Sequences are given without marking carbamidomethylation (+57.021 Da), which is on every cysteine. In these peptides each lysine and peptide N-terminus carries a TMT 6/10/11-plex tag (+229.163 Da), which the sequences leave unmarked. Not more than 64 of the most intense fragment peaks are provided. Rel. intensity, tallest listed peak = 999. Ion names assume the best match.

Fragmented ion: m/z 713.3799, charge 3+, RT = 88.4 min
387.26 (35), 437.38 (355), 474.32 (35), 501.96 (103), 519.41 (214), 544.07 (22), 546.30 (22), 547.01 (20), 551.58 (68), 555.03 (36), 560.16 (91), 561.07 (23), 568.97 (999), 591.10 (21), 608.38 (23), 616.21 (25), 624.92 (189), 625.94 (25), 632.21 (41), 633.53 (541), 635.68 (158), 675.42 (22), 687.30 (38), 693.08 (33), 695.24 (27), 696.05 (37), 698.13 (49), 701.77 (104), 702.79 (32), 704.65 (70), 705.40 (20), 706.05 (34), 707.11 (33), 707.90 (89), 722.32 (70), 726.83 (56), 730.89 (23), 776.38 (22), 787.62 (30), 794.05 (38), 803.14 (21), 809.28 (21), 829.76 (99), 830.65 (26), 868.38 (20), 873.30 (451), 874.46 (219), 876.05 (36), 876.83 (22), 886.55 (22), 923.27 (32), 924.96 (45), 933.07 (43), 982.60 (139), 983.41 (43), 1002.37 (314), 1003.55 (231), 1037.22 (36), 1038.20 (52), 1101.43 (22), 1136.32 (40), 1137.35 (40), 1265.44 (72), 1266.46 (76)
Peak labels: 387.26 y3 +LVR | 591.10 y5 +GF | 705.40 y6 +N | 776.38 y7 +A | 873.30 y8 +P | 437.38 y8 2+ | 1002.37 y9 +E | 501.96 y9 2+ | 1101.43 y10 +V | 608.38 y11 2+ +N | 474.32 b2 +ML | 722.32 b4 +TF | 809.28 b5 +S | 923.27 b6 +N | 519.41 b7 2+ +N | 1136.32 b8 +V | 568.97 b8 2+ | 1265.44 b9 +E | 633.53 b9 2+ | 982.60 b16 2+ | 687.30 y6-H2O | 560.16 b8-H2O 2+ or b8-NH3 2+ | 874.46 y8 iso1 | 1003.55 y9 iso1
Candidate: MLTFSNNVEPANGFLVR 99%
Mods: only the fixed ones; Precursor error: -0.7 ppm; Share of listed intensity explained: 68%; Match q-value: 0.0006; Protein match: Neuron navigator 1 (Nav1, Q8CH77); Protein positions: 1674-1690; Stretches of unproven order: M1-L2, T3-F4, G13-F14, L15-V16

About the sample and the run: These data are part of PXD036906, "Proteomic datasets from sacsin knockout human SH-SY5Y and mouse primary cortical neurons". organism=Mus musculus. The proteins underwent trypsin digestion. Fragmented by CID. MS2 resolution: low (0.5 m/z tolerance).